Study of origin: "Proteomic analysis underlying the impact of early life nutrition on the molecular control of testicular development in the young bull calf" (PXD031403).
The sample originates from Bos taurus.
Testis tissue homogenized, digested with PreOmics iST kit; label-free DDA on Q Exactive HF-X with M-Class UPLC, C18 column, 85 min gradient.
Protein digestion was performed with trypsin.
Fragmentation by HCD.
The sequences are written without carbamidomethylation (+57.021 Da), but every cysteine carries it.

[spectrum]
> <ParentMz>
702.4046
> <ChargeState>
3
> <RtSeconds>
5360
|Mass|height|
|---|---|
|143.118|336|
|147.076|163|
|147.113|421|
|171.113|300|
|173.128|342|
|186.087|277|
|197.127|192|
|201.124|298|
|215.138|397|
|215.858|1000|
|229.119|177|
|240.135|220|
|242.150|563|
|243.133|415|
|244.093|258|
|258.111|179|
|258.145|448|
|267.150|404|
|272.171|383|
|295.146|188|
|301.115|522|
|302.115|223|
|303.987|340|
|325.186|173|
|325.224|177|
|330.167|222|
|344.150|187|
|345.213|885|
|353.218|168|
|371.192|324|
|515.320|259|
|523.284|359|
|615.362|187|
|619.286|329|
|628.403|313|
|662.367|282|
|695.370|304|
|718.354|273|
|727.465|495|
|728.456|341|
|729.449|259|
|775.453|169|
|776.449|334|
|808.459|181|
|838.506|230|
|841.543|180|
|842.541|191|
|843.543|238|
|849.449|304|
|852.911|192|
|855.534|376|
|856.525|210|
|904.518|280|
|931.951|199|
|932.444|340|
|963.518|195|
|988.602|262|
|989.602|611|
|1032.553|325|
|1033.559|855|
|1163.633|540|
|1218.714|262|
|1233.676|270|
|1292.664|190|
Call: LQEPVQLTQNVQVLGLPTK, confident, 99%
Modified residues: none
Theoretical neutral mass: 2104.1892 Da
Precursor mass error: +1.3 ppm
Matched intensity: 22%
Bond coverage: 10 of 18
Protein match: tissue kallikrein (KLK1, Q6H320)
Location: 126-144
Taxon: Bos taurus
Observed mass: 2104.192 Da
Residues the ladder does not order: L1-Q2, P4-Q6, T8-V11, G15-L16, P17-T18
What each peak is:
mz,ion
147.113,y1
345.213,y3
515.320,y5
628.403,y6
727.465,y7
855.534,y8
242.150,b2
371.192,b3
695.370,b6
808.459,b7
838.506,y8-17
325.186,internal PVQ